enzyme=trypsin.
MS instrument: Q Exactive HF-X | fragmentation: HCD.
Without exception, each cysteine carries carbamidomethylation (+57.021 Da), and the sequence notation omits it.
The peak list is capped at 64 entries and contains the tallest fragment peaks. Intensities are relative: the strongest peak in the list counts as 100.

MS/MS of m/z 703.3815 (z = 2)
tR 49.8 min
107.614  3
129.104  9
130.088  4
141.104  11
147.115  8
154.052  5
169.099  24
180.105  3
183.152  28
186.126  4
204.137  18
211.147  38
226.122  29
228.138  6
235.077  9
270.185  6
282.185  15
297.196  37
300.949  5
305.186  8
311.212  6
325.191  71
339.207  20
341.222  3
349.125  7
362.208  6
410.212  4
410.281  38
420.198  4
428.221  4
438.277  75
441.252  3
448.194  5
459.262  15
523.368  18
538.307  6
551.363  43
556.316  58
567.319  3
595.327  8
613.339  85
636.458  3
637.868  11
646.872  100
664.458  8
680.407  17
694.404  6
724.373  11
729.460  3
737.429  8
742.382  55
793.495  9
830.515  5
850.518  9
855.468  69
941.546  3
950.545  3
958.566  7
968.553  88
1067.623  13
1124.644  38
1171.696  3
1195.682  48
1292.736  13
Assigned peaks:
147.12: y1 +K
729.46: y7
830.52: y8 +T
958.57: y9 +Q
1171.70: y11 +NV
235.08: b2 +SM[Oxidation]
349.13: b3 +N
448.19: b4 +V
129.10: y1-H2O
130.09: y1-NH3
941.55: y9-NH3
420.20: a4
Best match: SM[Oxidation]NVQTGLLADIK
Confidence: 90%
Modified residues: oxidation on M2
Elemental formula: C59H104N16O21S
Calculated monoisotopic mass: 1404.7283 Da
Matched intensity: 5%
Species: Carnobacterium maltaromaticum
Order taken from the database: S1-M2, G7-I12
Looks chimeric with: IPAGVLLEGPPGTGK [z=2] - y2 204.14, b2 211.15, b3 282.19, y3 305.19, b4 339.21, y4 362.21, b5 438.28, y5 459.26, b6 551.36, y6 556.32, y7 613.34, y8 742.38, b8 793.50, b9 850.52, y9 855.47, y10 968.55, y11 1067.62, y12 1124.64, y13 1195.68, y14 1292.74